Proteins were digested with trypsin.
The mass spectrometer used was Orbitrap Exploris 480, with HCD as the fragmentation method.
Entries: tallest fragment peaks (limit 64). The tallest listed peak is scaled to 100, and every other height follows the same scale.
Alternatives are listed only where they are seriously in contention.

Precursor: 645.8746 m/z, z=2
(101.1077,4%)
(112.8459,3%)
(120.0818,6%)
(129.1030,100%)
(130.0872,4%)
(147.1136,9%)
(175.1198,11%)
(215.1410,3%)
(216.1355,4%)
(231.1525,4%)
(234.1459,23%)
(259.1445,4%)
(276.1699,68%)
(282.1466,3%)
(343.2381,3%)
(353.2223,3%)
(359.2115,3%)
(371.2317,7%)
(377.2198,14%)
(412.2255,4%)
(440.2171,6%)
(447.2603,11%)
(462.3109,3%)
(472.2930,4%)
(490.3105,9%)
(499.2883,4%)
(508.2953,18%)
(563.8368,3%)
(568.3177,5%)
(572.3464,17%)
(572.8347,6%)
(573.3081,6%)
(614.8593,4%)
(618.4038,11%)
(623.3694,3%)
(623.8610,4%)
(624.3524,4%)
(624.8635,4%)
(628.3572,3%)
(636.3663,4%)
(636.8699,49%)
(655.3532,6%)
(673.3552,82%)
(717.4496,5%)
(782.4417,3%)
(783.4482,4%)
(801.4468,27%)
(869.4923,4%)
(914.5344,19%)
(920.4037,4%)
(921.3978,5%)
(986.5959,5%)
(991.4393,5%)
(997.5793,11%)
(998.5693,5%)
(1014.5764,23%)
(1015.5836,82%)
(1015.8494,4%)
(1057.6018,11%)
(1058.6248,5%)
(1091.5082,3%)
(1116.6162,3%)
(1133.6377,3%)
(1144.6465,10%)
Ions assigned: y1 147.11, y2 234.15, y5 447.26, y7 673.36, y8 801.45, y9 914.53, y10 1015.58, y10++ 508.30, y11++ 572.35, b2 276.17, b3 377.22, b4 490.31, b5 618.40, b10 1057.60, b11 1144.65, b11++ 572.83, y1-H2O 129.10, y1-NH3 130.09, y2-H2O 216.14, y7-H2O 655.35, y8-H2O 783.45, y10-H2O 997.58, y10-NH3 998.57, y10-H2O++ 499.29, y11-NH3++ 563.84, b2-NH3 259.14, b3-H2O 359.21, b4-H2O 472.29, a4 462.31, parent-H2O++ 636.87, int(TL) 215.14, int(KTL) 343.24, int(PEGGV) 440.22, K immonium 101.11, F immonium 120.08
Call: FKTLKPEGGVSK - 0.90
Mods: none
Elemental formula: C59H99N15O17
Calculated mass: 1289.7343 Da
Error: +0.2 ppm
Matched intensity: 81%
Cleavages seen: 8 of 11
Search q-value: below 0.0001
Protein: DUF3859 domain-containing protein (C3Y92_19570, A0A4P6HPT6)
Position in protein: 71-82
Neutral mass: 1289.735 Da
Stretches of unproven order: P6-E7, G8-V10